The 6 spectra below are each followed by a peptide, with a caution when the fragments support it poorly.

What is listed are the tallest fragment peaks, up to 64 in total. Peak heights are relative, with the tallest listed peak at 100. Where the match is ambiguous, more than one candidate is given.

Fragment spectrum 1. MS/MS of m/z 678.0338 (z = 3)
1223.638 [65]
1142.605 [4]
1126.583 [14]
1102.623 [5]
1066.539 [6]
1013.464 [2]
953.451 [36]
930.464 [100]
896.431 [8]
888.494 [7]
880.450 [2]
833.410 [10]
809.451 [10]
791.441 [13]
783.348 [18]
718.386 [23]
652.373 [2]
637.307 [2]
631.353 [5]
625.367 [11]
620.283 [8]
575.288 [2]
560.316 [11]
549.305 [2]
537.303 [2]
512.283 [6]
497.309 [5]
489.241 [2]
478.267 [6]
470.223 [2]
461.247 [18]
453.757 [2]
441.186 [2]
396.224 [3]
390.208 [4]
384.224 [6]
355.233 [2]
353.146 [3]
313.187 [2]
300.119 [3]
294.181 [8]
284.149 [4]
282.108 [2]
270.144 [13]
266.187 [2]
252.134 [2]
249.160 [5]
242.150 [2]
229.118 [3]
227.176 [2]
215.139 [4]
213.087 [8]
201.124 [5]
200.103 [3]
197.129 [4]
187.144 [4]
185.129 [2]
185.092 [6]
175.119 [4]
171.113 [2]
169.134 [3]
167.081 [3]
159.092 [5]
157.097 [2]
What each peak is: 175.12 y1, 390.21 y4, 461.25 y5, 560.32 y6, 631.35 y7, 718.39 y8, 833.41 y9, 930.46 y10, 1126.58 y12, 1223.64 y13, 185.13 b2, 384.22 b4, 497.31 b5, 625.37 b7, 809.45 b9, 1102.62 b12, 880.45 y19-NH3^2, 537.30 b6-NH3, 791.44 b9-H2O, 888.49 b10-H2O, 157.10 internal PS-CO, 167.08 internal PS-H2O, 169.13 internal PV-CO, 171.11 internal LG, 185.09 internal PS, 197.13 internal PV, 200.10 internal AQ, 213.09 internal PD, 242.15 internal QL, 282.11 internal PDS-H2O, 294.18 internal PPV, 300.12 internal PDS, 313.19 internal AQL, 470.22 internal PDSAV, 478.27 internal PSPPV
Call: LAAQLGAPSPPVPDSAVASAGR
Conf.: confident, 99%
Elemental formula: C88H146N26O29 | Error: +2.3 ppm | Matched intensity: 70% | Stretches of unproven order: L1-A2, A3-Q4, G6-A7, P8-S9, P11-V12, S19-G21

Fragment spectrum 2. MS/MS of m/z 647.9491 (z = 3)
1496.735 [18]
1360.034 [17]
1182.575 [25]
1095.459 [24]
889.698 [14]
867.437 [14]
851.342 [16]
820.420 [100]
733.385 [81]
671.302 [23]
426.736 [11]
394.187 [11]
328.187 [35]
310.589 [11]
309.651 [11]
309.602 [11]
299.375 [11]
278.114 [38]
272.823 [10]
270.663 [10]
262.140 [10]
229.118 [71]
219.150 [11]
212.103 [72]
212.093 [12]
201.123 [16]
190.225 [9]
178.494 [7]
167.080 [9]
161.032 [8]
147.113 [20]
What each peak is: 147.11 y1, 262.14 y2, 851.34 y7, 1095.46 y9, 278.11 b2
Call: YNFPNPNPFVEDDMDK
Conf.: fairly confident, 90%
Elemental formula: C87H120N20O29S | Error: +0.2 ppm | Matched intensity: 15% | Stretches of unproven order: Y1-N2, F3-N7, P8-F9, V10-M14

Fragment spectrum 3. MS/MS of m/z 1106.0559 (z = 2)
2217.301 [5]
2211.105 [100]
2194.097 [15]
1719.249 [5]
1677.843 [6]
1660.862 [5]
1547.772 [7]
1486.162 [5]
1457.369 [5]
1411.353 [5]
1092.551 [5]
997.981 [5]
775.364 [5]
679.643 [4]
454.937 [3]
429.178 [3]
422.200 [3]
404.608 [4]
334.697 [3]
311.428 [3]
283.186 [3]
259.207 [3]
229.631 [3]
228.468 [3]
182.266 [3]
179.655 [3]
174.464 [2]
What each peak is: 1092.55 y10, 1660.86 y15, 1547.77 b14, 2211.11 precursor
Call: LGEHNINVLEGNEQFIDAAK
Conf.: tentative, 60%
Not ruled out: another sequence or form [tentative, 40%]

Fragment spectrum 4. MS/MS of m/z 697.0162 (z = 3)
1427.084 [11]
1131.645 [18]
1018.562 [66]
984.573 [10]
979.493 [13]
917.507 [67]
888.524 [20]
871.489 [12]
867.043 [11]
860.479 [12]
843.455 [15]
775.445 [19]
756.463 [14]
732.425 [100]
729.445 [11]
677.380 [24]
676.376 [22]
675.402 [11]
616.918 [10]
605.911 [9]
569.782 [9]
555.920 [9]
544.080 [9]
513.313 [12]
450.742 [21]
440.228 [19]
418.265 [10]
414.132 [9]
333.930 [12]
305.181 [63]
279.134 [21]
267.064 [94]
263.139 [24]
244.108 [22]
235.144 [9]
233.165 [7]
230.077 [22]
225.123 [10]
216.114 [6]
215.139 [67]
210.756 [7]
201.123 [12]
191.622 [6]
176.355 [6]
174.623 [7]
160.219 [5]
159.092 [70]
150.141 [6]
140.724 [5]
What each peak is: 305.18 y3, 418.27 y4, 675.40 y7, 732.43 y8, 860.48 y9, 917.51 y10, 201.12 y4-NH3^2, 843.46 y9-NH3, 450.74 y10-NH3^2, 225.12 b2-H2O, 215.14 a2, 216.11 internal GW-CO, 244.11 internal GW, 159.09 imm W
Call: EIGWADVGGWTGQGGSILGTK
Conf.: fairly confident, 90%
Elemental formula: C93H141N25O30 | Error: -0.4 ppm | Matched intensity: 46% | Stretches of unproven order: E1-T11, G15-I17, G19-K21

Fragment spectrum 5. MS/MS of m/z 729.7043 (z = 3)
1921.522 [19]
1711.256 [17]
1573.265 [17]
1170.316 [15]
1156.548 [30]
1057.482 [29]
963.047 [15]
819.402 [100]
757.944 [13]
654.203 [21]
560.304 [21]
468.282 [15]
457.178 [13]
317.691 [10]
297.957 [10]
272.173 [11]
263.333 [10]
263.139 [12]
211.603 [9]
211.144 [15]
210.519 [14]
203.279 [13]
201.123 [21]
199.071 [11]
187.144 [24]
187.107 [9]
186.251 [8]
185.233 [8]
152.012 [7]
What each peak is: 819.40 y7, 1057.48 b10, 1156.55 b11
Call: DKGVLQDGEDVLVNVNMVDK
Conf.: tentative, 60%
Not ruled out: another sequence or form [tentative, 40%]

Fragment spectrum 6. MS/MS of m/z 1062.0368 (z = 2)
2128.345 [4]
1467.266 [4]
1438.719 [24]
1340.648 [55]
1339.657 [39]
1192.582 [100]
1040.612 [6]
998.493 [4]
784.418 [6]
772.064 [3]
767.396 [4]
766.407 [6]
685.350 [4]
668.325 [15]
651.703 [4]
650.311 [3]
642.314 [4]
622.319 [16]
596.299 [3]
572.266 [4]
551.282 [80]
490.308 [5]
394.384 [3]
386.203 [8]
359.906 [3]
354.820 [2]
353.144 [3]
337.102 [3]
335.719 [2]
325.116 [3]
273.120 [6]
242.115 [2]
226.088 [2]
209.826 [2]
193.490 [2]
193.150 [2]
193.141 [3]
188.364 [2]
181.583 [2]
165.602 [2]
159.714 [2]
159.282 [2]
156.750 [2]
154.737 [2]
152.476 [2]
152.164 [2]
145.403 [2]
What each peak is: 551.28 y5, 622.32 y6, 1192.58 y12, 1339.66 y13, 1438.72 y14, 273.12 b3, 386.20 b4, 572.27 b6, 685.35 b7, 784.42 b8, 668.33 b7-NH3, 766.41 b8-H2O, 767.40 b8-NH3, 242.12 internal PGS
Call: ASNLEGLVFPGESSLAPGSYK
Conf.: fairly confident, 90%
Elemental formula: C95H147N23O32 | Error: +0.4 ppm | Matched intensity: 68% | Stretches of unproven order: A1-N3, E5-G6, P10-L15, P17-K21

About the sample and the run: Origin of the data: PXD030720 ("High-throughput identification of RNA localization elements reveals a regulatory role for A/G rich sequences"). Taxonomy: Mus musculus. Peptides were produced with trypsin as the protease. MS used: Q Exactive HF. Note that fragments of known charge are reported as if singly charged.